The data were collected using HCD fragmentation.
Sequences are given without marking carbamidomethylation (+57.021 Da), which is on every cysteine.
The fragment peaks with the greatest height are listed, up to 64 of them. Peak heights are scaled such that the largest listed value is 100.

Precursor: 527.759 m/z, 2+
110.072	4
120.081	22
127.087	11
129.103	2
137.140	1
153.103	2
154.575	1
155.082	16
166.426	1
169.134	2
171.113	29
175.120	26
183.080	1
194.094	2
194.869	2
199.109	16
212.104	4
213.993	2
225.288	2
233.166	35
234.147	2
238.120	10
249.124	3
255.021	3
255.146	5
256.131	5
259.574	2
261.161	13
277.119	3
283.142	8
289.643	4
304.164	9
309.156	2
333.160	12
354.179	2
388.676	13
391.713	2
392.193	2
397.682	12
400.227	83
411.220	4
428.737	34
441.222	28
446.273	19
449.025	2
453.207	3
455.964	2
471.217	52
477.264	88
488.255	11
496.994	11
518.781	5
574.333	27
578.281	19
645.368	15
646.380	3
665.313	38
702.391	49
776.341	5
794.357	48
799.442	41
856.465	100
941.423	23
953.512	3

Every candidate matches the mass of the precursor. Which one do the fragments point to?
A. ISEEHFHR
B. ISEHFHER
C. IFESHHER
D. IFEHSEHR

It is C, IFESHHER. Totals of matched b and y ions: 3 for A, 5 for B, 12 for C and 9 for D.

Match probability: 99%
Interpreted peaks: H immonium 110.072, F immonium 120.081, y1 175.120, a2 233.166, b2 261.161, y4++ 289.643, y2 304.164, y5++ 333.160, y6-H2O++ 388.676, y6++ 397.682, y3 441.222, y7++ 471.217, y4 578.281, y5 665.313, y6-H2O 776.341, y6 794.357, y7 941.423